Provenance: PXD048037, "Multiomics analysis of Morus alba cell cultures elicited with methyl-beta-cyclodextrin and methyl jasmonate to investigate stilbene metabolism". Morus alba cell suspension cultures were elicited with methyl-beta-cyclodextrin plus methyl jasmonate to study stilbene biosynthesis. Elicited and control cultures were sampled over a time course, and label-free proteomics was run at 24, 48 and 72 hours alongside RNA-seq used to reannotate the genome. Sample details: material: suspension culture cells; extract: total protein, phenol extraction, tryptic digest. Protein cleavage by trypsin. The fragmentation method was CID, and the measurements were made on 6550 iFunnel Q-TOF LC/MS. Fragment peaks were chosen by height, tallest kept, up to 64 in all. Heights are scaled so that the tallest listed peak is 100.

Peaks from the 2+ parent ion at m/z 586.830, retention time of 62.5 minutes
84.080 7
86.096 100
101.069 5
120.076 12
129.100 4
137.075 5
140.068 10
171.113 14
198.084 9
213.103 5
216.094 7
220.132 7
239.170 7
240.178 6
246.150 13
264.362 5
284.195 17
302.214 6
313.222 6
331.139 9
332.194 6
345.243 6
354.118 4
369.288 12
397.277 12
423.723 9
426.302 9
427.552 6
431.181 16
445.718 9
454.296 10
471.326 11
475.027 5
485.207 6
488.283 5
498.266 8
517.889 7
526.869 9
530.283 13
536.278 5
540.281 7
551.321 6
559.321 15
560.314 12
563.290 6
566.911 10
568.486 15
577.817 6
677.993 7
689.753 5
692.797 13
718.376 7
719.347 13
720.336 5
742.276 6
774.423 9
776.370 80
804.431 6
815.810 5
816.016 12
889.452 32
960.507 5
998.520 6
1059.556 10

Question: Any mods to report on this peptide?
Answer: Yep: carbamidomethylation on C6.

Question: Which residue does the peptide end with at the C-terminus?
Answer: Arginine (R).

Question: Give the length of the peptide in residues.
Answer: The peptide is 11 residues long.

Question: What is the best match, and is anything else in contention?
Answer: IGILGC(cam)AEIAR
Confidence: almost certain, 99%

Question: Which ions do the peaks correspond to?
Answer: imm(L/I) at 86.096; b2 at 171.113; b3 at 284.195; int(LGC(cam)) at 331.139; b4 at 397.277; a5 at 426.302; b5 at 454.296; y4 at 488.283; y10^2 at 530.283; y5 at 559.321; parent-18^2 at 577.817; y6 at 719.347; y7 at 776.370; y8 at 889.452; b10 at 998.520; y10 at 1059.556

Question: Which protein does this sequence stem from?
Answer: Putative oxidoreductase (L484_016457, W9R5M8, Morus notabilis), residues 9 to 19; the same sequence is also encoded elsewhere (other genes: 1).

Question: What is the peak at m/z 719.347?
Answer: Assignment for m/z 719.347: y6, i.e. the last 6 residues (CAEIAR), charge 1+.

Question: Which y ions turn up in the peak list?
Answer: y4, y5, y6, y7, y8 and y10.